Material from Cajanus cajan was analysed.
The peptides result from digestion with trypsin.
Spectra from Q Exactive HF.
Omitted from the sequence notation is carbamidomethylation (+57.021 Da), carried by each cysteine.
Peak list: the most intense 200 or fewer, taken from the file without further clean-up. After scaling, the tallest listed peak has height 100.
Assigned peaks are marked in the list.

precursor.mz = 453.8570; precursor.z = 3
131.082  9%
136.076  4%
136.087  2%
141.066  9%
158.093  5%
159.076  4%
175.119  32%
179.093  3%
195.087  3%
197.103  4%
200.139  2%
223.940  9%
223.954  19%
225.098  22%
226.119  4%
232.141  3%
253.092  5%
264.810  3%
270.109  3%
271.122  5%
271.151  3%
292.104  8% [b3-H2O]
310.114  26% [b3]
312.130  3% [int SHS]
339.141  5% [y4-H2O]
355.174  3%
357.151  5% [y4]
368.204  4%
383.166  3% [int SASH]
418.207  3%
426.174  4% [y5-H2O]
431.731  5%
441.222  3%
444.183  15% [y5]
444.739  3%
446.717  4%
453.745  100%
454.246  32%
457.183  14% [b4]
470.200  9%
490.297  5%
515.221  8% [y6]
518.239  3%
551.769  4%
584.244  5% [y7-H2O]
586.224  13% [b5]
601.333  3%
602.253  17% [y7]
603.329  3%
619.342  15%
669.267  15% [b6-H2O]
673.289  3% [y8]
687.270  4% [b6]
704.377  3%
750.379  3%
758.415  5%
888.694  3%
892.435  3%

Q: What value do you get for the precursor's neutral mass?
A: 1358.549 Da; that is (m/z − 1.00728) times 3.

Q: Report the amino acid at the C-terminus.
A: Glycine, symbol G.

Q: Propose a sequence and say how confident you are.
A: DGHFETASASHSGG - firm, 99%